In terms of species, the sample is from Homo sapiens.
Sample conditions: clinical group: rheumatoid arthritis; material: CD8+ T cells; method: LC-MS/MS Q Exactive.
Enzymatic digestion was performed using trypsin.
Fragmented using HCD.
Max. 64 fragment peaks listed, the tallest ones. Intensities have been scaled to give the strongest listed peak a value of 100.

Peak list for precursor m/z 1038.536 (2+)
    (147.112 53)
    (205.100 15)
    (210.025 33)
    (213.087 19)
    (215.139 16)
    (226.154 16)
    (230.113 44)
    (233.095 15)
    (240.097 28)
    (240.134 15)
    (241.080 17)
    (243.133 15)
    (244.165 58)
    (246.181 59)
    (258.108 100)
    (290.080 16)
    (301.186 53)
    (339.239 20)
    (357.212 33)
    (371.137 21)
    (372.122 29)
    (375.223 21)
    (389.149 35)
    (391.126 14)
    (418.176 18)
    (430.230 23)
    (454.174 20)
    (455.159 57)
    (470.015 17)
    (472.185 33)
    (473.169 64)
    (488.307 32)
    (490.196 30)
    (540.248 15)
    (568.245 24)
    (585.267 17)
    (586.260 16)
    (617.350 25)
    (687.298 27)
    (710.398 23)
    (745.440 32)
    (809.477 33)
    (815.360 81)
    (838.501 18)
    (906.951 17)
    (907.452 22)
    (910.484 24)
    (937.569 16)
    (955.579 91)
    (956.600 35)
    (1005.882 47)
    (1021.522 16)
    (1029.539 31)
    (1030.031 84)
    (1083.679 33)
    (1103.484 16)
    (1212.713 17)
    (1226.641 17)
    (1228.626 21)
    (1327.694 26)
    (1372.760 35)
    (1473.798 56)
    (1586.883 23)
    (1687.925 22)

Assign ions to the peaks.
147.112 y1, 246.181 y2, 375.223 y3, 488.307 y4, 617.350 y5, 745.440 y6, 955.579 y8, 1083.679 y9, 1212.713 y10, 1372.760 y11, 1473.798 y12, 1586.883 y13, 1687.925 y14, 258.108 b2, 389.149 b3, 490.196 b4, 357.212 y3-18, 937.569 y8-18, 240.097 b2-18, 241.080 b2-17, 371.137 b3-18, 372.122 b3-17, 472.185 b4-18, 473.169 b4-17, 585.267 b5-18, 687.298 b6-17, 1103.484 b9-18, 906.951 b15-18(2+), 230.113 a2, 1029.539 prec-18(2+), 1030.031 prec-17(2+), 205.100 MT-28 internal, 215.139 TL internal, 226.154 KP internal, 233.095 MT internal, 243.133 EL internal, 290.080 C[+57.0215]E internal, 339.239 KPI internal, 391.126 TC[+57.0215]E internal, 418.176 C[+57.0215]EK internal, 907.452 b15-18(2+)+i

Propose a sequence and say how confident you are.
QEMTLTC[+57.0215]EKPIKELEVK
Estimated confidence: 0.99

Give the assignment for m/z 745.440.
m/z 745.440 corresponds to y6, i.e. the last 6 residues (KELEVK), charge 1+.

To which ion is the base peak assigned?
m/z 258.108 corresponds to b2, i.e. the first 2 residues (QE), charge 1+.

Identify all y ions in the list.
y1, y2, y3, y4, y5, y6, y8, y9, y10, y11, y12, y13 and y14.

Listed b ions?
b2, b3 and b4.